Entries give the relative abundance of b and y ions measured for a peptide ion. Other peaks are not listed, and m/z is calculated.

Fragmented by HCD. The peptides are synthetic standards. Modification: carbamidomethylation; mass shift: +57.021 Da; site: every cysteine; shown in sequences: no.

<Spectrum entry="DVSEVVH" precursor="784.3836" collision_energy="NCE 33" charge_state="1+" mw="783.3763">
<masses>156.077 215.103 255.145 302.135 354.214 431.177 530.246 570.288</masses>
<heights>10000 2600 7402 1500 1500 6201 3999 1200</heights>
<ann>"y(1)" "b(2)" "y(2)" "b(3)" "y(3)" "b(4)" "b(5)" "y(5)"</ann>
</Spectrum>

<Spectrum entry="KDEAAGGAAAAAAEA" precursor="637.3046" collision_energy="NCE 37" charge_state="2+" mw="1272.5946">
<masses>219.098 244.129 290.135 350.667 361.172 373.172 386.185 421.704 444.209 457.222 492.741 515.246 572.267 629.289 700.326 771.363 842.400 913.437 984.474 1055.512</masses>
<heights>1666 926 926 1111 185 370 5557 8706 926 3889 370 1852 370 741 3518 8335 10000 6851 3333 1111</heights>
<ann>"y(2)" "b(2)" "y(3)" "b(8)(2+)" "y(4)" "b(3)" "b(9)(2+)" "b(10)(2+)" "b(4)" "b(11)(2+)" "b(12)(2+)" "b(5)" "b(6)" "b(7)" "b(8)" "b(9)" "b(10)" "b(11)" "b(12)" "b(13)"</ann>
</Spectrum>

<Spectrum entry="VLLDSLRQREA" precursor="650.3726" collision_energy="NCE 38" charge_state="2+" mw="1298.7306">
<masses>213.160 326.244 375.199 386.725 430.241 441.271 487.754 503.257 541.327 544.296 600.838 605.849 659.358 772.442 797.488 859.474 974.501 1087.585</masses>
<heights>4500 200 500 400 10000 300 500 1000 1400 800 1000 1000 200 200 400 200 400 400</heights>
<ann>"b(2)" "b(3)" "y(3)" "y(6)(2+)" "y(7)(2+)" "b(4)" "y(8)(2+)" "y(4)" "b(9)(2+)" "y(9)(2+)" "y(10)(2+)" "b(10)(2+)" "y(5)" "y(6)" "b(7)" "y(7)" "y(8)" "y(9)"</ann>
</Spectrum>

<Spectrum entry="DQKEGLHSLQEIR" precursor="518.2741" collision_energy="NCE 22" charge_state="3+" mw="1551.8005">
<masses>288.203 591.317 633.310 655.365 745.420</masses>
<heights>3333 3333 6667 10000 3333</heights>
<ann>"y(2)" "y(10)(2+)" "b(11)(2+)" "y(11)(2+)" "y(6)"</ann>
</Spectrum>

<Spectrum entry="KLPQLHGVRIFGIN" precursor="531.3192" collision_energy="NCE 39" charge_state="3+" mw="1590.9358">
<masses>133.061 242.186 246.145 359.224 437.269 506.788 515.319 563.330 627.359 673.906 675.886 719.420 732.428 818.488 873.531 875.510 1012.569 1125.653 1346.806</masses>
<heights>10000 870 580 290 725 1305 290 870 145 1160 2753 435 290 435 290 4349 3478 2029 145</heights>
<ann>"y(1)" "b(2)" "y(2)" "b(6)(2+)" "b(8)(2+)" "y(9)(2+)" "b(9)(2+)" "y(10)(2+)" "y(11)(2+)" "b(12)(2+)" "y(12)(2+)" "y(6)" "y(13)(2+)" "y(7)" "b(8)" "y(8)" "y(9)" "y(10)" "b(12)"</ann>
</Spectrum>

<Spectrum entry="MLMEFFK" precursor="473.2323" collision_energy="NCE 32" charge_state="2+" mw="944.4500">
<masses>147.113 245.132 294.181 441.250 570.292 701.333 814.417</masses>
<heights>2400 3501 4800 3899 2600 10000 4900</heights>
<ann>"y(1)" "b(2)" "y(2)" "y(3)" "y(4)" "y(5)" "y(6)"</ann>
</Spectrum>

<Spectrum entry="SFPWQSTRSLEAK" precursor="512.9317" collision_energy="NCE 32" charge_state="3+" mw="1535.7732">
<masses>147.113 218.150 235.108 347.193 446.248 510.278 547.309 595.801 603.317 651.844 804.457 891.489 1019.548 1077.511 1205.627</masses>
<heights>1600 3301 1700 200 500 2300 200 100 5098 10000 200 1300 1600 100 400</heights>
<ann>"y(1)" "y(2)" "b(2)" "y(3)" "y(8)(2+)" "y(9)(2+)" "y(5)" "b(10)(2+)" "y(10)(2+)" "y(11)(2+)" "y(7)" "y(8)" "y(9)" "b(9)" "y(10)"</ann>
</Spectrum>

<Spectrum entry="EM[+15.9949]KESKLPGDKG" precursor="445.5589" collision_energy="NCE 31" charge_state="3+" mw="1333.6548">
<masses>204.134 237.121 277.085 293.663 319.161 376.183 401.227 431.721 465.748 473.235 529.796 534.223 586.320 621.255 749.350 862.434</masses>
<heights>800 5601 200 500 500 1400 300 300 200 10000 600 300 900 200 300 200</heights>
<ann>"y(2)" "y(5)(2+)" "b(2)" "y(6)(2+)" "y(3)" "y(4)" "y(8)(2+)" "b(7)(2+)" "y(9)(2+)" "y(5)" "y(10)(2+)" "b(4)" "y(6)" "b(5)" "b(6)" "b(7)"</ann>
</Spectrum>

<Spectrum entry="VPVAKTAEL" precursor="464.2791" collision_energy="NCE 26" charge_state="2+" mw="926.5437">
<masses>132.102 197.128 296.197 398.732 414.745 561.324 632.361 731.430 796.456 828.483</masses>
<heights>300 900 100 100 10000 200 1200 1300 200 700</heights>
<ann>"y(1)" "b(2)" "b(3)" "b(8)(2+)" "y(8)(2+)" "y(5)" "y(6)" "y(7)" "b(8)" "y(8)"</ann>
</Spectrum>

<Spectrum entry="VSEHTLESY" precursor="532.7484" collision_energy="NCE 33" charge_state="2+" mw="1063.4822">
<masses>182.081 187.108 269.113 334.174 453.209 554.257 667.341 796.384 883.416 965.421</masses>
<heights>10000 400 4500 200 800 1500 1400 2200 1100 600</heights>
<ann>"y(1)" "b(2)" "y(2)" "b(6)(2+)" "b(4)" "b(5)" "b(6)" "b(7)" "b(8)" "y(8)"</ann>
</Spectrum>